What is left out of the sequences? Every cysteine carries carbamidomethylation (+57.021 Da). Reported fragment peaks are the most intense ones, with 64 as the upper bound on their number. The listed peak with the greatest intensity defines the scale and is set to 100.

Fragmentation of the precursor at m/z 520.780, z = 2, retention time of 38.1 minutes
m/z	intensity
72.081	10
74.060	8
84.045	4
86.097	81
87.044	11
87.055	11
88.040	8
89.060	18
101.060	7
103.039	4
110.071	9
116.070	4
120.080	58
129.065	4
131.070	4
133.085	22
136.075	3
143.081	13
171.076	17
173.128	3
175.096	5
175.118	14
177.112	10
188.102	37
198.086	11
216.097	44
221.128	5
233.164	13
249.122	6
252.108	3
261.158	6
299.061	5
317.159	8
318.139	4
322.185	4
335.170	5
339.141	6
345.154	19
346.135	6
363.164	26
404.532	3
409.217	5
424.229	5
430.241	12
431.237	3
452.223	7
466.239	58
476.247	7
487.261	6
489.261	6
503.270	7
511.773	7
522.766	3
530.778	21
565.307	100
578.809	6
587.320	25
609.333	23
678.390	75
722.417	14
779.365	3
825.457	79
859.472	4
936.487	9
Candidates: {"NTFIVGYAR": "99%"}
PTMs: none; Chemical formula: C48H73N13O13; Calculated monoisotopic mass: 1039.5451 Da; Share of listed intensity explained: 68%; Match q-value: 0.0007; From protein: Glucose-6-phosphate 1-dehydrogenase (G6PD, P11413); Location: 64-72; Organism: Homo sapiens; Cleavage: one end was not made by the enzyme
Peak assignments: immonium V (72.08); immonium T (74.06); immonium L/I (86.10); a1 (87.06); immonium F (120.08); immonium Y (136.08); y1 (175.12); a2 (188.10); b2-H2O (198.09); b2 (216.10); int(TF-CO) (221.13); int(FI-CO) (233.16); int(TF) (249.12); int(FI) (261.16); a3 (335.17); b3-H2O (345.15); b3-NH3 (346.14); b3 (363.16); y3 (409.22); y4 (466.24); b4 (476.25); parent-H2O(2+) (511.77); y5 (565.31); y6 (678.39); y7 (825.46)

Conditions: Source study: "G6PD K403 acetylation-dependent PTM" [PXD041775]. The origin of the sample is Homo sapiens. Sample conditions: strain: HEK293T; material: immunoprecipitated Flag-tagged G6PD (gel band); extract: anti-Flag immunoprecipitation, in-gel tryptic digest. The proteins had been digested by trypsin. The peptide ions were fragmented by HCD; the mass spectrometer was Q Exactive.